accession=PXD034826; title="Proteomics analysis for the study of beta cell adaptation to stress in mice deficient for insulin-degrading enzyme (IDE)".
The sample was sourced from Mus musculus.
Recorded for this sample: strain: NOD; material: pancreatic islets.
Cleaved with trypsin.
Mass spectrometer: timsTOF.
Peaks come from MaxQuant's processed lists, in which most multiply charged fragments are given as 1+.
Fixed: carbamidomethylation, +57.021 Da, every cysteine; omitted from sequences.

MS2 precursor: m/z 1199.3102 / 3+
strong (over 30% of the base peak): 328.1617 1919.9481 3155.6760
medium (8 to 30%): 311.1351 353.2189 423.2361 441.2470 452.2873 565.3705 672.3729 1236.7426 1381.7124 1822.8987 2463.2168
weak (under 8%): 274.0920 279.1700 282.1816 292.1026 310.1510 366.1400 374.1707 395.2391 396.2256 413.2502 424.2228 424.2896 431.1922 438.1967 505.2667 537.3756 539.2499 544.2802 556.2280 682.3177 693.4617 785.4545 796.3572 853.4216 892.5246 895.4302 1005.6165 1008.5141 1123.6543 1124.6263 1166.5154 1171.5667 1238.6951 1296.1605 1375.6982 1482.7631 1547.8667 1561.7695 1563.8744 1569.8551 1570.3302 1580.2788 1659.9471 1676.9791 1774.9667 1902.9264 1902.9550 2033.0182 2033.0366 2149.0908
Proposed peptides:
* QAQIPLAAVIKPFADIPPNETPLYLVNHGESGPV, high
PTMs: none | Monoisotopic mass: 3594.9086 Da | Mass error: +0.0 ppm | Share of listed intensity explained: 82% | Bonds covered: 15 of 33 | Organism: Mus musculus | Termini: one end was not made by the enzyme
Fragment ions: 682.32 y7, 796.36 y8 +N, 895.43 y9 +V, 1008.51 y10 +L, 1171.57 y11 +Y, 1381.71 y13 +PL, 1482.76 y14 +T, 1822.90 y17 +PNE, 1919.95 y18 +P, 2033.04 y19 +I, 2463.22 y23, 1296.16 y24++ +K, 3155.68 y30, 328.16 b3 +QAQ, 441.25 b4 +I, 892.52 b9, 1005.62 b10 +I, 1563.87 b15, 1676.98 b16 +I, 1902.93 y18-NH3, 310.15 b3-H2O, 311.14 b3-NH3, 423.24 b4-H2O, 424.22 b4-NH3, 1659.95 b16-NH3, 413.25 a4, 282.18 PLA internal, 353.22 PLAA internal, 431.19 PFAD internal, 438.20 PPNE internal, 452.29 QIPL internal, 539.25 PPNET internal, 544.28 PFADI internal, 565.37 PLAAVI internal